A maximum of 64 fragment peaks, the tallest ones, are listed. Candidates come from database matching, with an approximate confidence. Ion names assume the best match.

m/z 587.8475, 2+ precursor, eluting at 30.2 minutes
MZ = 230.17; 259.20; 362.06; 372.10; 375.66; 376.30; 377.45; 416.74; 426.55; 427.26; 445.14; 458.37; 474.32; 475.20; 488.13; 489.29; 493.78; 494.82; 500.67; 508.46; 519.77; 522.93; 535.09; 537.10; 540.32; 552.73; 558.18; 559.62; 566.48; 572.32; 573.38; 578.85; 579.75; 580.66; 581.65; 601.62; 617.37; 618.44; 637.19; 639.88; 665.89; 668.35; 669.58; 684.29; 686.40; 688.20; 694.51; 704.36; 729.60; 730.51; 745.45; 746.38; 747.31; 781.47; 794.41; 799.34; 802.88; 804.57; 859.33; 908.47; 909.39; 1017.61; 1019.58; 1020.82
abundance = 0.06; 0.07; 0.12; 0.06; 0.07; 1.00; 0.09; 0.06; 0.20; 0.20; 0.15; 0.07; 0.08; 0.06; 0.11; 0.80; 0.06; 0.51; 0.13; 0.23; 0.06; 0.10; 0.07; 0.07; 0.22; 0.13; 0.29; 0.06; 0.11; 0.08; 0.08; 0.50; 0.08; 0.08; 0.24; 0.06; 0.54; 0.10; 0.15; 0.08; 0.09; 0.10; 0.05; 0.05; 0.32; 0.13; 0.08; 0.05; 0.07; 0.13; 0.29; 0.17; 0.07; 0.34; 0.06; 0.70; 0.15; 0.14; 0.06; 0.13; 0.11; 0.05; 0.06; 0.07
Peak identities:
376.30 y1
489.29 y2
799.34 b7
617.37 y3
494.82 y6²⁺
578.85 precursor-H2O²⁺
686.40 b6
558.18 b5
445.14 b4
730.51 y4
668.35 b6-H2O
618.44 y3+i
377.45 y1+i
Matches:
1. SVEELQLK(+229.16) [99%]
PTMs: a TMT 6/10/11-plex tag on K8
Molecular formula: C49[13C]4H92N11[15N]O17
Error: -0.3 ppm
Intensity explained: 49%
Backbone bonds with an ion: 5 of 7
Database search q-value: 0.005
Measured neutral mass: 1173.680 Da

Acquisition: Species listed for the study: Homo sapiens and Mus musculus. Digest: trypsin. Fragmentation mode: CID. Fragment masses are of low resolution, good to about 0.5 m/z.